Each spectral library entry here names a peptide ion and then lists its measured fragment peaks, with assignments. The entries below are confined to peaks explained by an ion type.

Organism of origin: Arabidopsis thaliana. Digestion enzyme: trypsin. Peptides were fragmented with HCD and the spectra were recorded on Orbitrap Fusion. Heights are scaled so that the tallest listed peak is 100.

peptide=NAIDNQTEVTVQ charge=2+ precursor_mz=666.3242
mz:130.049 int:42 = y1-NH3
mz:147.076 int:100 = y1
mz:158.092 int:16 = a2
mz:186.087 int:14 = b2
mz:201.122 int:9 = int VT
mz:229.118 int:6 = y2-NH3
mz:246.145 int:25 = y2
mz:299.171 int:10 = b3
mz:358.134 int:6 = int DNQ
mz:414.198 int:7 = b4
mz:639.271 int:9 = b6-NH3
mz:886.385 int:9 = b8
Confidence: 99%

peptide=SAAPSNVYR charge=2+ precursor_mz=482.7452
mz:131.081 int:31 = a2
mz:159.076 int:73 = b2
mz:175.117 int:9 = y1
mz:185.092 int:14 = int PS
mz:230.113 int:19 = b3
mz:368.193 int:61 = y6 2+
mz:638.324 int:43 = y5
mz:735.378 int:100 = y6
mz:806.416 int:17 = y7
Confidence: 99%

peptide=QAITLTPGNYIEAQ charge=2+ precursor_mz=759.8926
mz:101.070 int:8 = a1
mz:130.049 int:43 = y1-NH3
mz:136.075 int:38 = imm. Y
mz:147.076 int:100 = y1
mz:155.081 int:9 = int PG
mz:172.108 int:11 = a2
mz:182.092 int:7 = b2-H2O
mz:183.076 int:12 = b2-NH3
mz:200.103 int:29 = b2
mz:201.087 int:18 = y2-NH3
mz:215.139 int:14 = int IT
mz:218.113 int:72 = y2
mz:243.134 int:11 = int IE
mz:269.125 int:31 = int PGN
mz:313.188 int:32 = b3
mz:329.146 int:17 = y3-H2O
mz:347.157 int:10 = y3
mz:396.225 int:25 = b4-H2O
mz:397.210 int:17 = b4-NH3
mz:414.236 int:23 = b4
mz:432.189 int:47 = int PGNY
mz:509.309 int:13 = b5-H2O
mz:527.319 int:11 = b5
mz:545.274 int:22 = int PGNYI
mz:610.358 int:23 = b6-H2O
mz:611.341 int:12 = b6-NH3
mz:628.365 int:19 = b6
mz:674.318 int:35 = int PGNYIE
mz:878.479 int:9 = b9-H2O
mz:891.423 int:43 = y8
mz:896.486 int:17 = b9
mz:992.475 int:8 = y9
mz:1041.541 int:16 = b10-H2O
mz:1042.530 int:9 = b10-NH3
mz:1059.552 int:18 = b10
Confidence: 99%

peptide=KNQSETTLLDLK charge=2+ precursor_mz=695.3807
mz:129.103 int:100 = y1-H2O
mz:130.087 int:20 = y1-NH3
mz:147.113 int:48 = y1
mz:226.120 int:17 = b2-NH3
mz:229.119 int:6 = int LD
mz:242.187 int:8 = y2-H2O
mz:243.109 int:13 = int NQ
mz:243.145 int:14 = b2
mz:260.198 int:83 = y2
mz:342.203 int:7 = int LLD
mz:354.176 int:8 = b3-NH3
mz:375.226 int:28 = y3
mz:386.185 int:8 = b7-H2O 2+
mz:488.311 int:27 = y4
mz:587.281 int:8 = b5
mz:601.393 int:11 = y5
mz:686.377 int:13 = prec-H2O 2+
mz:686.875 int:38 = prec-NH3 2+
mz:702.447 int:16 = y6
mz:771.363 int:12 = b7-H2O
mz:789.380 int:17 = b7
mz:803.492 int:20 = y7
mz:884.450 int:7 = b8-H2O
mz:902.462 int:23 = b8
mz:932.534 int:15 = y8
mz:1001.554 int:7 = y9-H2O
mz:1015.551 int:12 = b9
mz:1019.569 int:51 = y9
mz:1112.559 int:7 = b10-H2O
mz:1113.549 int:9 = b10-NH3
mz:1130.577 int:72 = b10
mz:1147.623 int:25 = y10
mz:1261.672 int:48 = y11
Confidence: 99%

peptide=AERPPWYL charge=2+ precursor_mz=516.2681
mz:84.044 int:19 = imm. E-H2O
mz:86.096 int:36 = imm. L/I
mz:102.055 int:16 = imm. E
mz:132.102 int:22 = y1
mz:136.075 int:100 = imm. Y
mz:159.092 int:4 = imm. W
mz:173.091 int:5 = a2
mz:201.087 int:6 = b2
mz:295.166 int:20 = y2
mz:357.188 int:17 = b3
mz:369.188 int:6 = b6 2+
mz:450.721 int:7 = b7 2+
mz:454.243 int:7 = b4
mz:537.295 int:4 = int RPPW
mz:675.352 int:8 = y5
mz:709.378 int:44 = a6
mz:737.373 int:67 = b6
mz:831.448 int:5 = y6
mz:872.443 int:18 = a7
mz:900.435 int:20 = b7
Confidence: 90%